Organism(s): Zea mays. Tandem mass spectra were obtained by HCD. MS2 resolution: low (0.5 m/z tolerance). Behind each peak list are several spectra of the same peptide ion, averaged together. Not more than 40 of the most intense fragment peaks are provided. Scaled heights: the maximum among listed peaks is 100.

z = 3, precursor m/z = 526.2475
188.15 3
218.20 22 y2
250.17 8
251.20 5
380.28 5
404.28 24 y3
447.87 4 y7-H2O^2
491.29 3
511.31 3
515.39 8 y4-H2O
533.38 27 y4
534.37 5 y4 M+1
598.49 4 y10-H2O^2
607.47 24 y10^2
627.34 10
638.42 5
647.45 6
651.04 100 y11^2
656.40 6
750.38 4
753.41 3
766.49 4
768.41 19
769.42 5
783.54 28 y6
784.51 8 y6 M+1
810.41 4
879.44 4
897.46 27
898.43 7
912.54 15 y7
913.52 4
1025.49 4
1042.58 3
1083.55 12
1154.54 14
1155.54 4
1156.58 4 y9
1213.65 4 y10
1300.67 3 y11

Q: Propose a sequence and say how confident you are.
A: YLSGDEEHIEWAK
Reliability: near certain
Alternatives: none found

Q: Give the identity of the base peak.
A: The peak at m/z 651.04 is y11^2: the last 11 residues (SGDEEHIEWAK), charge 2+.

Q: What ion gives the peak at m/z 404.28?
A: The ion at m/z 404.28 is y3, corresponding to the last 3 residues (WAK), charge 1+.

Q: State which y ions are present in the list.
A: y2, y3, y4, y6, y7, y9, y10 and y11.